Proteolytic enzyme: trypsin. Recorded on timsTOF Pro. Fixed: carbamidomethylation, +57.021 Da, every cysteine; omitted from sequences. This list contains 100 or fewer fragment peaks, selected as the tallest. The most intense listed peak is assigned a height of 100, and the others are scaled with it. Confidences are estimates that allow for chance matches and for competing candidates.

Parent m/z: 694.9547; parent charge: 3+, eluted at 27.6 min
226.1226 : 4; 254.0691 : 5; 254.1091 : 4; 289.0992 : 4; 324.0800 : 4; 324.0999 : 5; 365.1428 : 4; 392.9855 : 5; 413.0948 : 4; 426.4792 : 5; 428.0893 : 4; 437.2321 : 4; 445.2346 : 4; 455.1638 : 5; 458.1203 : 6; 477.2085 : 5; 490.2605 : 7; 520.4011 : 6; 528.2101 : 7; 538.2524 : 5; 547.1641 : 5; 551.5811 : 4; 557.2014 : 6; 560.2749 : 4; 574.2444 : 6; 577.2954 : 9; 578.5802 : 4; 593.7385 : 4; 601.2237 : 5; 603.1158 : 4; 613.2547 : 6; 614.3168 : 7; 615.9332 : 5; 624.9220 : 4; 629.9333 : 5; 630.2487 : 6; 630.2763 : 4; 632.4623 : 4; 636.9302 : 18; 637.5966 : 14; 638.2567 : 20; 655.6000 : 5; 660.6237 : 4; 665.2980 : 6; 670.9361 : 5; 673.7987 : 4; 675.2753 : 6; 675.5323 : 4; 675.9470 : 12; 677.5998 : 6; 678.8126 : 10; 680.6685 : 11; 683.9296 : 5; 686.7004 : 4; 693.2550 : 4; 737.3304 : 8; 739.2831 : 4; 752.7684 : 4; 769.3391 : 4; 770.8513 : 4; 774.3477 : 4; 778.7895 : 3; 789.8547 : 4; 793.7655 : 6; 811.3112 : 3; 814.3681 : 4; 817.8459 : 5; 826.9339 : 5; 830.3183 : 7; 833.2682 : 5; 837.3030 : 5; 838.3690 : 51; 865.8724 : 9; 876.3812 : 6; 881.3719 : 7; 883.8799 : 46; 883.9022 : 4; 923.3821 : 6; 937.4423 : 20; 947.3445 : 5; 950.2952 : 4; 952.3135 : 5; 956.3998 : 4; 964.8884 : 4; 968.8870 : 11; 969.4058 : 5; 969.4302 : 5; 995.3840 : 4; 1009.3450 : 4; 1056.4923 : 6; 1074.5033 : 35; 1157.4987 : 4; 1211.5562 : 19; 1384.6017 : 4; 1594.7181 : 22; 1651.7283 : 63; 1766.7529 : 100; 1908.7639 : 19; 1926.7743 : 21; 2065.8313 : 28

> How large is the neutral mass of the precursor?
Neutral mass: 2081.842 Da; formula: (m/z − 1.00728) × 3.

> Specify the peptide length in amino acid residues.
18 amino acid residues.

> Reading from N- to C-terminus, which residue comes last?
Residue: arginine (R).

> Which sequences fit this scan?
GVCDGGYYHHVTCSESVR, strong, 90%

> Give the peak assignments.
y(15) 1766.7529, y(14) 1651.7283, y(7) 838.3690, y(15)^2+ 883.8799, y(9) 1074.5033, y(13) 1594.7181, y(16) 1926.7743, y(8) 937.4423, y(10) 1211.5562, b(17) 1908.7639, y(11)-H2O^2+ 678.8126, y(5) 577.2954, y(6) 737.3304, y(4) 490.2605, y(9)-H2O 1056.4923, y(14)-NH3^2+ 817.8459, y(5)-NH3 560.2749, y(12)^2+ 769.3391

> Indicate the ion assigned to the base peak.
You are looking at y(15) at m/z 1766.7529, which corresponds to the last 15 residues (DGGYYHHVTCSESVR), charge 1+.